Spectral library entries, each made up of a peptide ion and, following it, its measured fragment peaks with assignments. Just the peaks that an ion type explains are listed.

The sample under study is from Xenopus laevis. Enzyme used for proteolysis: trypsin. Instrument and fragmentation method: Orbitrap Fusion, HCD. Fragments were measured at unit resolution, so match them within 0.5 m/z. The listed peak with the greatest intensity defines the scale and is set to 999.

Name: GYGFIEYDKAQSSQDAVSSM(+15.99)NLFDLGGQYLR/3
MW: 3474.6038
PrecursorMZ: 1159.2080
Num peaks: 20
175.14 165 y1
278.05 247 b3
397.16 314 a4
425.16 267 b4
451.13 136 y3
636.38 125 y5
693.33 999 y6
694.35 246 y6 isotope
806.45 501 y7
807.41 241 y7 isotope
836.53 136 b15-H2O++
845.39 210 b15++
921.44 650 y8
922.45 317 y8 isotope
1068.40 632 y9
1069.42 510 y9 isotope
1144.46 132 b10
1269.07 157 b23-H2O++
1295.65 224 y11
1616.65 253 y14
Assignment confidence: secure, 99%

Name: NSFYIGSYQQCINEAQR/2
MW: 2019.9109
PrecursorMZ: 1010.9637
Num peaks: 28
136.13 278 imm Y
175.12 68 y1
202.01 189 b2
285.21 71 y2-H2O
321.17 111 a3
331.16 189 b3-H2O
349.09 765 b3
350.07 216 b3 isotope
374.21 113 y3
503.19 65 y4
512.26 252 b4
513.17 63 b4 isotope
617.22 71 y5
730.22 120 y6
755.56 112 y13++
833.35 179 y7
834.36 111 y7 isotope
961.46 293 y8
1089.51 179 y9
1252.55 101 y10
1339.53 348 y11
1340.61 150 y11 isotope
1379.59 96 y12-NH3
1396.56 999 y12
1397.59 971 y12 isotope
1492.73 64 y13-NH3
1509.62 322 y13
1510.67 213 y13 isotope
Assignment confidence: secure, 99%

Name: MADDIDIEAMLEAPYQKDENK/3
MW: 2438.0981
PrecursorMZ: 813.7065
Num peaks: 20
129.05 277 y1-H2O
130.02 338 y1-NH3
175.06 999 a2
203.09 589 b2
244.13 176 y2-NH3
261.12 228 y2
433.08 425 b4
505.19 181 y4
544.34 258 b10-H2O++
633.18 212 y5 or a6
890.29 230 y15++
947.73 591 y16++
1021.48 945 y8
1022.44 555 y8 isotope
1092.43 593 y9
1093.39 516 y9 isotope
1154.80 222 y20++
1221.49 316 y10
1334.55 283 y11
1335.56 233 y11 isotope
Assignment confidence: secure, 99%

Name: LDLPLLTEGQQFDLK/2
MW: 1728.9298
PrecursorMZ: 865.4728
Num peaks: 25
129.13 153 y1-H2O
147.12 239 y1
201.13 226 a2
211.13 497 b2-H2O
229.01 313 b2
260.22 272 y2
324.23 338 b3-H2O
375.15 218 y3
439.22 274 b4
552.34 336 b5
694.93 647 y12++
748.40 266 b7-H2O
835.34 581 y7
836.40 174 y7 isotope
952.52 157 b9
964.38 326 y8
965.41 174 y8 isotope
1065.46 999 y9
1066.50 375 y9 isotope
1178.60 767 y10
1179.60 329 y10 isotope
1291.67 215 y11
1292.57 179 y11 isotope
1388.63 444 y12
1389.66 432 y12 isotope
Assignment confidence: secure, 99%

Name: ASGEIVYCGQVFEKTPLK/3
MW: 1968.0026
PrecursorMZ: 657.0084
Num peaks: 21
129.05 999 y1-H2O
131.04 364 a2
136.15 583 imm Y
147.05 412 y1
159.06 449 b2
345.07 353 b4
357.27 586 y3
458.20 314 b5 or y4
568.30 179 y5-H2O
586.37 244 y5
707.07 623 y12++
715.50 288 y6
756.68 753 y13++ or b14++
813.13 282 y14++
862.46 430 y7
863.49 295 y7 isotope
961.53 239 y8
1089.60 104 y9
1146.66 125 y10
1249.59 172 y11
1412.65 141 y12
Assignment confidence: secure, 99%